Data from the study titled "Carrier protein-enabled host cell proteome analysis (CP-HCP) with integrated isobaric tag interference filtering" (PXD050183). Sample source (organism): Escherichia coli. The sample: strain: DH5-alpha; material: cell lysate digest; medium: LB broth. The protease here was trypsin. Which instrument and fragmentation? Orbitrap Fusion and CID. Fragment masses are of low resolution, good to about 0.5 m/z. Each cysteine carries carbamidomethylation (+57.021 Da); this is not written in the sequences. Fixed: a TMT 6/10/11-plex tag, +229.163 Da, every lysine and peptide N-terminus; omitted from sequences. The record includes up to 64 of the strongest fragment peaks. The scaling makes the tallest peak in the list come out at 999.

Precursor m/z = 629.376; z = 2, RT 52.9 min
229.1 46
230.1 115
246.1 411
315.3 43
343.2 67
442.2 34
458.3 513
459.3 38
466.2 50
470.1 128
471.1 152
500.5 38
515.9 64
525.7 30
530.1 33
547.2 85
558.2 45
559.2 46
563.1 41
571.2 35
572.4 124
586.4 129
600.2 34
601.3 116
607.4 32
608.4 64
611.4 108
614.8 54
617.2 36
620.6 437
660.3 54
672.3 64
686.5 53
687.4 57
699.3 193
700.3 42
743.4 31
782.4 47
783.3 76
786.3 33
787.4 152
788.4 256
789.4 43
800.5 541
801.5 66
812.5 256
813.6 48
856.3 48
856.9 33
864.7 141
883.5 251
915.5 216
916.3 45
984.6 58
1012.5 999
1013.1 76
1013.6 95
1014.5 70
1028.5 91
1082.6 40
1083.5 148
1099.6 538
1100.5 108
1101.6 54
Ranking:
1) IDQLLAEAR, 99%
Mods: only the fixed ones
Formula: C52[13C]4H97N14[15N]O17
Theoretical neutral mass: 1256.7291 Da
Share of listed intensity explained: 59%
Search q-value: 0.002
From protein: Pyruvate dehydrogenase E1 component (aceE, P0AFG9)
Residues: 37-45
Protein's organism: Escherichia coli
Termini: one end was not made by the enzyme
Residues the ladder does not order: none
Annotated peaks:
- 229.1: y2-NH3
- 246.1: y2
- 315.3: a1
- 343.2: b1
- 458.3: b2
- 459.3: b2 M+1
- 559.2: y5
- 586.4: b3
- 620.6: precursor-H2O++
- 672.3: y6
- 699.3: b4
- 700.3: b4 M+1
- 782.4: y7-H2O
- 783.3: y7-NH3
- 800.5: y7
- 801.5: y7 M+1
- 812.5: b5
- 813.6: b5 M+1
- 883.5: b6
- 915.5: y8
- 916.3: y8 M+1
- 984.6: a7
- 1012.5: b7
- 1083.5: b8